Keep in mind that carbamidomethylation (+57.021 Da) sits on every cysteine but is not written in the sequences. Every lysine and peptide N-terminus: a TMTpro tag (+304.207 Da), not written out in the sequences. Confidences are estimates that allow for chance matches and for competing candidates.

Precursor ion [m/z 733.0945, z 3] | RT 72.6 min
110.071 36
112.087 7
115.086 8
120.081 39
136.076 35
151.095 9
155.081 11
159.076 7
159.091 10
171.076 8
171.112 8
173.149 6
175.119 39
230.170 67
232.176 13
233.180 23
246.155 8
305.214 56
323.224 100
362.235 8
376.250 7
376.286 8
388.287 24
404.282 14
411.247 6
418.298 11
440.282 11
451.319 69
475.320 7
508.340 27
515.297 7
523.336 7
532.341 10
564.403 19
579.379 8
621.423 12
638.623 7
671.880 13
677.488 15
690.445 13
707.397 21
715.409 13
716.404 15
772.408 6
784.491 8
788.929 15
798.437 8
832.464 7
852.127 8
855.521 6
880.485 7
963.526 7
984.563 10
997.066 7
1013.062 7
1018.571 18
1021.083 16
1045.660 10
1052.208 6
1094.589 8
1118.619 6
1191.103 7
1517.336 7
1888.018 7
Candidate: M[Dioxidation]KEIAEAYLGK
Confidence: 90%
Could also be: none
Molecular formula: C80[13C]21H168N16[15N]6O28S; Monoisotopic mass: 2196.2646 Da; Explained intensity: 27%; Backbone bonds with an ion: 7 of 10; From protein: Heat shock cognate 71 kDa protein (HSPA8, P11142); Taxon: Homo sapiens; Observed mass: 2196.262 Da; Order taken from the database: M1-E3, I4-A5
Ion assignments:
451.319 y1 +K
508.340 y2 +G
621.423 y3 +L
784.491 y4 +Y
855.521 y5 +A
984.563 y6 +E
515.297 b3 2+ +M[Dioxidation]KE
671.880 b6 2+ +IAE
707.397 b7 2+ +A
788.929 b8 2+ +Y
136.076 imm(Y)
305.214 cleaved tag

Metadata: The sample material stems from Homo sapiens. Proteins were digested with trypsin. The mass spectrometer used was Orbitrap Exploris 480, with HCD as the fragmentation method.